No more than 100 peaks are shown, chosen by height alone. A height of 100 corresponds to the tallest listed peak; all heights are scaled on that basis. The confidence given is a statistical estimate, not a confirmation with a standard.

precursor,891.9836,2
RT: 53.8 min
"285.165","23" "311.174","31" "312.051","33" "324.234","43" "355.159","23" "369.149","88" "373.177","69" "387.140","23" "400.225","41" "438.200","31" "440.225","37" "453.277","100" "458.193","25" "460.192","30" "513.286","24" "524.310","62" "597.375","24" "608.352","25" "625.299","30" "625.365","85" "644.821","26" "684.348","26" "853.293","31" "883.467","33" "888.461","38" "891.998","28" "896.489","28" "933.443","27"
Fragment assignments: 933.443 [y9], 324.234 [b3], 453.277 [b4], 524.310 [b5], 625.365 [b6], 373.177 [y4-H2O], 883.467 [parent-NH3++]
ID: PLLEATPKLGDEKDVSA (90%)
Modified residues: none | Backbone bonds with an ion: 5 of 16 | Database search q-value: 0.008 | Stretches of unproven order: P1-L3, P7-K8, L9-A17

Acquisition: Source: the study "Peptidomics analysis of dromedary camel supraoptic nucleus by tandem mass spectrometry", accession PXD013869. The sample was sourced from Camelus dromedarius. Seasonal peptidomics of the dromedary camel supraoptic nucleus, part of a study linking hypothalamo-neurohypophyseal system adaptation to summer dehydration. Tissue extracts from summer (n=3) and winter (n=4) animals were pooled by season, fractionated by HPLC, and peptide-containing fractions were characterized by LC-MS/MS for qualitative comparison. Recorded for this sample: run type: fraction series; material: supraoptic nucleus; setting: winter; extract: aqueous 2,5-dihydroxybenzoic acid extract, C18 HPLC fraction. There was no protease digestion in this experiment. Mass spectrometer used: impact HD.